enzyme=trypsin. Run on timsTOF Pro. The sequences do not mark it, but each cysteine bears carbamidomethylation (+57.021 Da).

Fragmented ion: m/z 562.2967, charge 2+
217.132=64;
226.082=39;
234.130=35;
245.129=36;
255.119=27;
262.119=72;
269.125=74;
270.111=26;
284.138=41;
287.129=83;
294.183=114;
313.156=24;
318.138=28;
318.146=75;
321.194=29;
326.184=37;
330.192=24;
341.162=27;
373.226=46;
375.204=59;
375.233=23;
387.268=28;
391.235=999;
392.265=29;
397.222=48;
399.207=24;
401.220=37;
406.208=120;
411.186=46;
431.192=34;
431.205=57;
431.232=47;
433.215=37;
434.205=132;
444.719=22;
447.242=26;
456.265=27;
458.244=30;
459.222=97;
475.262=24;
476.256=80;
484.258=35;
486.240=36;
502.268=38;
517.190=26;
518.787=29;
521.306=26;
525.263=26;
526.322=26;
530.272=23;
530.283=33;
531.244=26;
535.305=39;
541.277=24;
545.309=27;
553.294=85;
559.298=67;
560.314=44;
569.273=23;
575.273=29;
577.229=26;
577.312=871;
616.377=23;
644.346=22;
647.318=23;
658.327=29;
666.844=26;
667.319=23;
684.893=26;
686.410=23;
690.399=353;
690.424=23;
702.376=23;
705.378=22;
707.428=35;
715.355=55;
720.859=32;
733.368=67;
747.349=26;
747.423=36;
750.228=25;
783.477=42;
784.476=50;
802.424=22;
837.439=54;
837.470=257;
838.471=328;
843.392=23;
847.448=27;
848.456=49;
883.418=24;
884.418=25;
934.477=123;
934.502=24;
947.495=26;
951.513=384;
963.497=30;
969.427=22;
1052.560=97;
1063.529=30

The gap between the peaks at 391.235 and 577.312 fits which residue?
With a residue mass of 186.079, tryptophan (W) matches the gap of 186.077.

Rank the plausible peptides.
#1 ATNFLWPFK (prob. 0.90)

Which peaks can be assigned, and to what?
391.235: y3, 577.312: y4, 951.513: y7, 690.399: y5, 837.470: y6, 434.205: b4, 934.477: y7-NH3, 406.208: a4, 294.183: y2, 1052.560: y8, 553.294: prec-H2O 2+, 476.256: y7 2+, 269.125: b3-H2O, 262.119: int. NF, 733.368: b6, 217.132: int. PF-CO, 375.204: int. NFL, 715.355: b6-H2O, 397.222: int. LWP, 373.226: y3-H2O, 284.138: int. WP, 245.129: int. PF, 447.242: int. FLW, 270.111: b3-NH3, 705.378: a6

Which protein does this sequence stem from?
Ribosomal protein L7 (EDS130_LOCUS16883, A0A814JNF3, Adineta ricciae), residues 243 to 251; number of other genes with the same peptide: 4.

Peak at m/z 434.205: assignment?
The ion b4 gives the peak at m/z 434.205; it corresponds to the first 4 residues (ATNF), charge 1+.

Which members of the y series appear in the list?
y2, y3, y4, y5, y6, y7 and y8.

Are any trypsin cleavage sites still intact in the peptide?
None present.